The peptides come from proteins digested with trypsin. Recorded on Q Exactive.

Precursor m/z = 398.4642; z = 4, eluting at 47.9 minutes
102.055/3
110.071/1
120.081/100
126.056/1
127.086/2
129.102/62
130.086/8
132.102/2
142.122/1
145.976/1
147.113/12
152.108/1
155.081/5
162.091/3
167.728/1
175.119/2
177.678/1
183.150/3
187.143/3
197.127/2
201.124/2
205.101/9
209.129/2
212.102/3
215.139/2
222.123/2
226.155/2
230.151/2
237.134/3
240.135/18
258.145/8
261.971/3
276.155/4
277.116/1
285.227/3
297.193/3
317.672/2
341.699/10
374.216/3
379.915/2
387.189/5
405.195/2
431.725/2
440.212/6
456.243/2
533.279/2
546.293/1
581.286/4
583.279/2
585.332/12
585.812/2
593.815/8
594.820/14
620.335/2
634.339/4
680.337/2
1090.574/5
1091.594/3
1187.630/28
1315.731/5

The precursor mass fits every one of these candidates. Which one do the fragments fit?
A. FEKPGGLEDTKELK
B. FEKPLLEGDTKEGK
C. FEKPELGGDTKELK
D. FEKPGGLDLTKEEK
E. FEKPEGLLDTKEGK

The peptide is FEKPGGLDLTKEEK (D). Matching b and y ions: 4 for A, 3 for B, 3 for C, 9 for D and 3 for E.

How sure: 99%
Peak labels:
- 120.081: imm. F
- 129.102: y1-H2O+
- 147.113: y1+
- 258.145: y2-H2O+
- 130.086: y1-NH3+
- 593.815: b11++
- 440.212: int PGGLD
- 387.189: y3-H2O+
- 634.339: y5+
- 276.155: y2+
- 212.102: int PGG
- 374.216: y6++
- 102.055: imm. E
- 405.195: y3+
- 533.279: y4+
- 431.725: y7++
- 317.672: y5++
- 277.116: b2+